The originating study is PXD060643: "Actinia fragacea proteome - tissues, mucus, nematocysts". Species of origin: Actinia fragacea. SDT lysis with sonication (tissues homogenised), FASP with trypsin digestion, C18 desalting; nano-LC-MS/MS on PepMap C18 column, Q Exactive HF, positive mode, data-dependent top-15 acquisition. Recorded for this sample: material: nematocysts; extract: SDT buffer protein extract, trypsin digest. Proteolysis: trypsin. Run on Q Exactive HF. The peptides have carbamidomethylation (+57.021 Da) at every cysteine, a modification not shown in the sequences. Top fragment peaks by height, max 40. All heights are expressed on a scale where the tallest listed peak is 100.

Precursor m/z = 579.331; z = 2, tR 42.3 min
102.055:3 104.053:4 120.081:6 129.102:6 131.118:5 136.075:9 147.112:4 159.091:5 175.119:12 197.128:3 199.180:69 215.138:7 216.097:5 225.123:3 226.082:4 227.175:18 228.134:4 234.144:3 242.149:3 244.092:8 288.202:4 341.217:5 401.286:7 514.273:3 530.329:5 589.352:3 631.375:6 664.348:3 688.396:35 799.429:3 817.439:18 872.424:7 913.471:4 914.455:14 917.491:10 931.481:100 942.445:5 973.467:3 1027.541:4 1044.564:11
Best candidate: IINEGTELLR (confident, 99%)
Formula: C50H88N14O17 | Share of listed intensity explained: 80% | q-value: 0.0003 | Neutral mass: 1156.647 Da
What each peak is: 931.481 y8, 199.180 a2, 688.396 y6, 817.439 y7, 227.175 b2, 914.455 y8-NH3, 175.119 y1, 1044.564 y9, 244.092 int(NE), 401.286 y3, 631.375 y5, 530.329 y4, 216.097 int(NE-CO), 341.217 b3, 228.134 int(IN), 288.202 y2, 913.471 y8-H2O, 226.082 int(NE-H2O), 1027.541 y9-NH3, 514.273 y9-NH3²⁺, 102.055 E immonium, 799.429 y7-H2O